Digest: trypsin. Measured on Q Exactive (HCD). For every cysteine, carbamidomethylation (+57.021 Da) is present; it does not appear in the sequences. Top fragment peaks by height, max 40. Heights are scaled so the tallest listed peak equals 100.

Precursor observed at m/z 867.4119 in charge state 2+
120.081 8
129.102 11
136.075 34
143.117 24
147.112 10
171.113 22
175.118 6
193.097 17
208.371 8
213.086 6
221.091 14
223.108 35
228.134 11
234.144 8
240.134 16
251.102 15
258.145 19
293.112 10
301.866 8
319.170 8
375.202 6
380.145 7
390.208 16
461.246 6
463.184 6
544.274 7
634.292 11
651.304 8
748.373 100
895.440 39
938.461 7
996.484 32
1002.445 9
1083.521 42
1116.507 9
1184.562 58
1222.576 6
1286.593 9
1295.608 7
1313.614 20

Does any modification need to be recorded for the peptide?
Yes, this peptide has oxidation on M10.

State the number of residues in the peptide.
15 residues in total.

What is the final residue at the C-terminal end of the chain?
K (lysine).

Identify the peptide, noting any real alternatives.
GYVQGINPDM(+15.99)VFYSK [very strong]

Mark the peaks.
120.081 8 F immonium
129.102 11 y1-H2O
136.075 34 Y immonium
143.117 24 ?
147.112 10 y1
171.113 22 ?
175.118 6 ?
193.097 17 a2
208.371 8 ?
213.086 6 ?
221.091 14 b2
223.108 35 ?
228.134 11 ?
234.144 8 y2
240.134 16 ?
251.102 15 ?
258.145 19 ?
293.112 10 ?
301.866 8 ?
319.170 8 ?
375.202 6 ?
380.145 7 ?
390.208 16 ?
461.246 6 ?
463.184 6 ?
544.274 7 y4
634.292 11 ?
651.304 8 ?
748.373 100 ?
895.440 39 ?
938.461 7 y8-CH4SO
996.484 32 ?
1002.445 9 y8
1083.521 42 ?
1116.507 9 y9
1184.562 58 ?
1222.576 6 ?
1286.593 9 y11
1295.608 7 ?
1313.614 20 ?

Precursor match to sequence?
m/z (calc) = 867.4138; error = -2.2 ppm.

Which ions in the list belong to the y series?
y1, y2, y4, y8, y9 and y11.